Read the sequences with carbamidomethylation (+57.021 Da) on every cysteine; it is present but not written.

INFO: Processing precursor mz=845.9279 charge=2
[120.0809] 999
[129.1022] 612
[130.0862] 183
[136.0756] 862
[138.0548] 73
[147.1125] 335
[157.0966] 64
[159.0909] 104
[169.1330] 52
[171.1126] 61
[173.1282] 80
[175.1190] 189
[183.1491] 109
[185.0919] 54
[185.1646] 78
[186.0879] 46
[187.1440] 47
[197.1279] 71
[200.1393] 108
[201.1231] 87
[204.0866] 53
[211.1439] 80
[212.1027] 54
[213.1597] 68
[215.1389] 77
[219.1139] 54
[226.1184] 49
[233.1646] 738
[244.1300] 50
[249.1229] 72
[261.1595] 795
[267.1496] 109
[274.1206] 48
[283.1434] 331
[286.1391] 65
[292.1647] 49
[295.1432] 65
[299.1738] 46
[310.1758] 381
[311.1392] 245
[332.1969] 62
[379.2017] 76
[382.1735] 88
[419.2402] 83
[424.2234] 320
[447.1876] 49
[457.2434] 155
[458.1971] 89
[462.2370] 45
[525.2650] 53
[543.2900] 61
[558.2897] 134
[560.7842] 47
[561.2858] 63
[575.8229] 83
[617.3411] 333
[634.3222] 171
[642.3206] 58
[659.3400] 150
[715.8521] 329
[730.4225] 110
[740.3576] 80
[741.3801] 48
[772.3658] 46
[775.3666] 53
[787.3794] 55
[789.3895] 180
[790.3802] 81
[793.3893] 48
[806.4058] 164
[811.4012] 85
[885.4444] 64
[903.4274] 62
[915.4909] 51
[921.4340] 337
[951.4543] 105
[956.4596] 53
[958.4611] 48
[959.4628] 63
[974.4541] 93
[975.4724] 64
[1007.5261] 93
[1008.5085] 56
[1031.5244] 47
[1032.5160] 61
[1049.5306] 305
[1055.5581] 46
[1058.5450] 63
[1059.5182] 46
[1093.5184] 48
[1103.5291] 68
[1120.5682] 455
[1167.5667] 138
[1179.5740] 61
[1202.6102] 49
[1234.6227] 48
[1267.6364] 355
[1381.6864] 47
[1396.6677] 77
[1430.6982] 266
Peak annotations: y1 = 147.1125; y2 = 310.1758; y3 = 457.2434; y4 = 558.2897; y5 = 659.3400; y6 = 806.4058; y7 = 921.4340; y8 = 1049.5306; y8^2 = 525.2650; y9 = 1120.5682; y9^2 = 560.7842; y10 = 1267.6364; y10^2 = 634.3222; y11 = 1430.6982; y11^2 = 715.8521; y12^2 = 789.3895; b2 = 261.1595; b3 = 424.2234; b5 = 642.3206; b7 = 885.4444; b8 = 1032.5160; b10 = 1234.6227; b11 = 1381.6864; y1-H2O = 129.1022; y1-NH3 = 130.0862; y2-H2O = 292.1647; y7-H2O = 903.4274; y8-H2O = 1031.5244; y9-NH3 = 1103.5291; a2 = 233.1646; internal AK = 200.1393; internal FA = 219.1139; internal KD = 244.1300; internal FT = 249.1229; internal FY-CO = 283.1434; internal FY = 311.1392; internal YFA = 382.1735; internal FAKD = 462.2370; imm. F = 120.0809; imm. Y = 136.0756; y9^2 13C = 561.2858
Ranking:
1. LFYFAKDFTTFYK (prob. 0.99)
Formula: C87H115N15O20
Calculated mass: 1689.8443 Da
Error: -1.8 ppm
Explained intensity: 69%
Neutral mass: 1689.841 Da

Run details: In terms of species, the sample is from Nasonia vitripennis. The digestion used trypsin. Recorded on Q Exactive HF.